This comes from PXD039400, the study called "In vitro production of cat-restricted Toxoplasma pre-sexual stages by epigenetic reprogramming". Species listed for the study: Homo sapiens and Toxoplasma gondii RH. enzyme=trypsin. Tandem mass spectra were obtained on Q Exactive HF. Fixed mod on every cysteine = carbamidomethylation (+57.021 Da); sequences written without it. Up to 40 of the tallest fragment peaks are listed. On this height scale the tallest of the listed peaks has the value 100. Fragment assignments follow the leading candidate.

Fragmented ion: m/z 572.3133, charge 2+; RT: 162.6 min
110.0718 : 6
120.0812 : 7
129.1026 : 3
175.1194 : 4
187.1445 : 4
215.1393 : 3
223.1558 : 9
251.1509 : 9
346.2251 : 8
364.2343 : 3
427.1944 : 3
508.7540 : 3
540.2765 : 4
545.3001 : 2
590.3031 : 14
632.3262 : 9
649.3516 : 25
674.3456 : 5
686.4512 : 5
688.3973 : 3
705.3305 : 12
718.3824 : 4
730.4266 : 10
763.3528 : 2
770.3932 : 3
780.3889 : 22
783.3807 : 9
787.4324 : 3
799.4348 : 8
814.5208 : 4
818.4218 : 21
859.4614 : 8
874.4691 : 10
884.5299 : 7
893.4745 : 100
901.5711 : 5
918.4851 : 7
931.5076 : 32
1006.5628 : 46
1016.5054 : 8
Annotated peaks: 175.1194 = y1+, 649.3516 = y5+, 780.3889 = y6+, 893.4745 = y7+, 1006.5628 = y8+, 251.1509 = b2+, 364.2343 = b3+, 632.3262 = y5-NH3+, 346.2251 = b3-H2O+, 223.1558 = a2+, 110.0718 = imm. H, 120.0812 = imm. F
Best hit: HLLMPMVFR - 0.99
Modified residues: none
Molecular formula: C53H86N14O10S2
Calculated monoisotopic mass: 1142.6093 Da
Explained intensity: 55%
Measured neutral mass: 1142.612 Da
Residues the ladder does not order: P5-F8